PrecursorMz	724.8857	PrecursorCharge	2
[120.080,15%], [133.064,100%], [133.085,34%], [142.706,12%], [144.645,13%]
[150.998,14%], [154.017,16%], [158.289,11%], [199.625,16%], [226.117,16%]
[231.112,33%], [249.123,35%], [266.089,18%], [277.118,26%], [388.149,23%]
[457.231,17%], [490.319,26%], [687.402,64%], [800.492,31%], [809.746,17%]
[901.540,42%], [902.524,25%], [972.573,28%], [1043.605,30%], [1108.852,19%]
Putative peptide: EFEAATIGLEQLK (confidence 99%)
Mods: none | Theoretical neutral mass: 1447.7559 Da | Precursor mass error: +0.7 ppm | Cleavages seen: 6 of 12 | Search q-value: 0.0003 | Observed mass: 1447.757 Da
Ion assignments:
687.402 y6
800.492 y7
901.540 y8
972.573 y9
1043.605 y10
277.118 b2
388.149 b3-H2O
249.123 a2
120.080 imm. F

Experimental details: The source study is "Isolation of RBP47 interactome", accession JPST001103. The analysed material came from Arabidopsis thaliana. The study asks whether the stress granule protein TSN acts as a scaffold for stress granule composition in Arabidopsis. GFP-RBP47 protein complexes were immunoprecipitated from leaves of wild-type and tsn1 tsn2 double knockout plants under normal (23°C) or heat stress (39°C, 60 min) conditions. Free-GFP plants were the control, with two biological replicates. The sample: material: leaf; extract: anti-GFP immunoprecipitate, on-bead tryptic digest. Digested with trypsin. What were the spectra measured on? LTQ Orbitrap.